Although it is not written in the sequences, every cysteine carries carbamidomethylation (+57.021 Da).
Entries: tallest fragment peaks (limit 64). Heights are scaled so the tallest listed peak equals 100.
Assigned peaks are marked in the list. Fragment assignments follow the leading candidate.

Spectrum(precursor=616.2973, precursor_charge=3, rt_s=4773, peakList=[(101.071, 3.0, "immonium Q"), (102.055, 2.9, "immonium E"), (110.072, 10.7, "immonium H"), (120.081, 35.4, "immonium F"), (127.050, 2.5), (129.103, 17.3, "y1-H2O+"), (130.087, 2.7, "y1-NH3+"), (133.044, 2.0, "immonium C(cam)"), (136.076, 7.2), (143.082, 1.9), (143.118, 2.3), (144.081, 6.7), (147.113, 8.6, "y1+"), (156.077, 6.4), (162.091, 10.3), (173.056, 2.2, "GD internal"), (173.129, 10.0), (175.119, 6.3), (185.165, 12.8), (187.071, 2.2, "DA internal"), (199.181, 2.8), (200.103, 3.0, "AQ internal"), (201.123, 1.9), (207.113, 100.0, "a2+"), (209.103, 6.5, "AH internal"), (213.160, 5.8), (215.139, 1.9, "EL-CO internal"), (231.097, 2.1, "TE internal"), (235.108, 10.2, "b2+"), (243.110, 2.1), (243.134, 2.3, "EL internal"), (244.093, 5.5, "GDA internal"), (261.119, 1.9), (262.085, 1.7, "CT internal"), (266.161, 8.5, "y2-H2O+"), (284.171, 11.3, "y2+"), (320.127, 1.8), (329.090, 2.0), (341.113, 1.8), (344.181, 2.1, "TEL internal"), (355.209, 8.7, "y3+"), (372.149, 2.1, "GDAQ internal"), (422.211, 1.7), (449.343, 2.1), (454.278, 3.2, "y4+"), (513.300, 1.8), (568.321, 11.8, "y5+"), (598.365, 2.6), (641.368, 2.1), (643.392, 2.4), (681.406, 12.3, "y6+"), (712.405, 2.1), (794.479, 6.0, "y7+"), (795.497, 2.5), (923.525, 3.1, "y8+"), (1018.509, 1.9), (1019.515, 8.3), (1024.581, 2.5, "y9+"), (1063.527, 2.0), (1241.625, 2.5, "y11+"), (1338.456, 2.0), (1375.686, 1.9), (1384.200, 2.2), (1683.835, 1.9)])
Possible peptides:
1. SFGDAQGCTELLNVAHK, near certain
Mods: only the fixed ones
Chemical formula: C78H123N23O27S
Mass error: +1.1 ppm
Share of listed intensity explained: 70%
Bond coverage: 11 of 16
Protein match: Kelch-like protein 4 (KLHL4, Q9C0H6)
Protein positions: 289-305
Neutral mass: 1845.870 Da
Stretches of unproven order: S1-F2, G3-Q6, G7-C8

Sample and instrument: Species: Homo sapiens. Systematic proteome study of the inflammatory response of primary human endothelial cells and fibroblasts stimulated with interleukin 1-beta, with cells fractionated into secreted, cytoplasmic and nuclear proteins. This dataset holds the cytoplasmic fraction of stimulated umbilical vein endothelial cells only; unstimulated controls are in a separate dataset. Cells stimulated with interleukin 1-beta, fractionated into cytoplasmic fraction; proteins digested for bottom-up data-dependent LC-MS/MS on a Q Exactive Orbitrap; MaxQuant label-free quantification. Experimental condition: strain: HUVEC (primary human umbilical vein endothelial cells); material: endothelial cells; treatment: interleukin 1-beta; extract: cytoplasmic fraction; method: Q Exactive, data-dependent acquisition, label-free. Digestion of the proteins employed trypsin. Fragmentation was carried out by HCD.